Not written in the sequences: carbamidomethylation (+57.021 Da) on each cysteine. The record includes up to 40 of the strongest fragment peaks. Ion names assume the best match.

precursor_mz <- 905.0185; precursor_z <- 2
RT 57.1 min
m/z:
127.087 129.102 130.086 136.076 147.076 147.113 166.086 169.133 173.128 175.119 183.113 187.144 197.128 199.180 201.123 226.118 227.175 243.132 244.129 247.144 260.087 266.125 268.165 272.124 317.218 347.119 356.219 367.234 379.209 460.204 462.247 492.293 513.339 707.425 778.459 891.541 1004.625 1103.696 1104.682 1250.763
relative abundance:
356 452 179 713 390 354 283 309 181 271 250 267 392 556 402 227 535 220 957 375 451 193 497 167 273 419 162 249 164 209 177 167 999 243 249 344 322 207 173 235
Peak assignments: y(1) (147.113); y(3) (317.218); y(5) (513.339); y(7) (707.425); y(8) (778.459); y(9) (891.541); y(10) (1004.625); y(11) (1103.696); y(12) (1250.763); b(2) (201.123); b(5) (460.204); y(1)-H2O (129.102); y(1)-NH3 (130.086); b(2)-H2O (183.113); a(2) (173.128); int(SGD) (260.087); int(AGH) (266.125); int(PVA) (268.165); int(GDV) (272.124); int(SSGD) (347.119); int(PVAV) (367.234); int(LAGH) (379.209)
Putative peptide: LSSGDVFVILAGHPVAVK
Assignment confidence: 0.99
Theoretical neutral mass: 1808.0196 Da | Mass error: +1.6 ppm | Explained intensity: 52% | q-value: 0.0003

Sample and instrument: Cleaved with trypsin. Fragmentation by HCD.